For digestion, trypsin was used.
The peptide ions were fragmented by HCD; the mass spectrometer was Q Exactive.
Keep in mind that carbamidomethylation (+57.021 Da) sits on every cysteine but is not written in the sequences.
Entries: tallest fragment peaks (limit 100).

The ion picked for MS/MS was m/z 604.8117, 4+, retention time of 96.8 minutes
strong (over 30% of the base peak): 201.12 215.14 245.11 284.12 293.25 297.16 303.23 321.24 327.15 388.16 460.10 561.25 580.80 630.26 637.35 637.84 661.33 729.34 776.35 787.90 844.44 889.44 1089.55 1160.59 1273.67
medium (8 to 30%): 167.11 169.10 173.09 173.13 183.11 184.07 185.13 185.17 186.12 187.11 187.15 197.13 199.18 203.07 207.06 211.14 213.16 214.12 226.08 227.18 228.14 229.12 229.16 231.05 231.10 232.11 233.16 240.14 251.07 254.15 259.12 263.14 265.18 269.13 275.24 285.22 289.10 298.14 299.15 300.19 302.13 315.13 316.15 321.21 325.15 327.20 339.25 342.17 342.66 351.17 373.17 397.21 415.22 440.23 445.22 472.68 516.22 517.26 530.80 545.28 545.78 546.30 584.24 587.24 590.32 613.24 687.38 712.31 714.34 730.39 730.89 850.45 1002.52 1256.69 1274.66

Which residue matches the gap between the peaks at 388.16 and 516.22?
The gap comes to 128.06. The residue that fits is glutamine (Q), residue mass 128.06.

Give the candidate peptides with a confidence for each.
GACVQNVLDSVIASLLDDENRK (almost certain, 99%)

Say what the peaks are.
y9+ 1089.55
y10+ 1160.59
y7+ 889.44
y6+ 776.35
y14++ 787.90
y11++ 637.35
b6+ 630.26
y10++ 580.80
y11+ 1273.67
b4+ 388.16
y15++ 844.44
b7+ 729.34
y5+ 661.33
internal DSV-H2O 284.12
y7+++ 297.16
b3+ 289.10
y8+ 1002.52
y4+ 546.30
b6-NH3+ 613.24
internal DSV 302.13
b7-NH3+ 712.31
internal VLDS 415.22
y9++ isotope 545.78
y9++ 545.28
internal NVL 327.20
internal LDS-H2O 298.14
y7++ 445.22
b5+ 516.22
internal LDS 316.15
y13++ 730.39
internal SVI 300.19

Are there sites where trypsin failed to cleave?
1, located after R21.

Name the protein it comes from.
Alpha-mannosidase At3g26720 (At3g26720, P94078, Arabidopsis thaliana), residues 69 to 90 (shared; other genes: 3).

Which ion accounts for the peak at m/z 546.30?
Assignment for m/z 546.30: y4+, i.e. the last 4 residues (ENRK), charge 1+.

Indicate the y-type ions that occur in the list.
y4, y5, y6, y7, y8, y9, y10, y11, y13, y14 and y15.